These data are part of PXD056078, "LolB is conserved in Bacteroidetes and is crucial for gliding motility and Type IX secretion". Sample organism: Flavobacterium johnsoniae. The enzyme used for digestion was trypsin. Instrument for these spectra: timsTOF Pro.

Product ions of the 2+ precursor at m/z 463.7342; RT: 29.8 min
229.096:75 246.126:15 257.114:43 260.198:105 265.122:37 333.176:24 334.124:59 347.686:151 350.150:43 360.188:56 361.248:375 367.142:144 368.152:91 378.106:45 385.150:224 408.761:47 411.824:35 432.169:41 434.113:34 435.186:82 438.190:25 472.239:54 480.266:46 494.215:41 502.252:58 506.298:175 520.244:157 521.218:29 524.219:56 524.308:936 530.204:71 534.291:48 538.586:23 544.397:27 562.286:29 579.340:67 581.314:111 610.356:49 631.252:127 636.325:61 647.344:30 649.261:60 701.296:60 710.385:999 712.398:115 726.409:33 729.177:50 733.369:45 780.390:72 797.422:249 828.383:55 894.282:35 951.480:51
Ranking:
- ESWYTLK (confidence 50%)
- ESWYTIK (confidence 50%)
Leucine and isoleucine cannot be told apart here.
Neutral mass: 925.454 Da
Peak identities (first sequence):
260.198,y2
350.150,internal-WY
361.248,y3
385.150,b3-H2O
506.298,y4-H2O
524.308,y4
649.261,b5-H2O
710.385,y5
780.390,y6-NH3
797.422,y6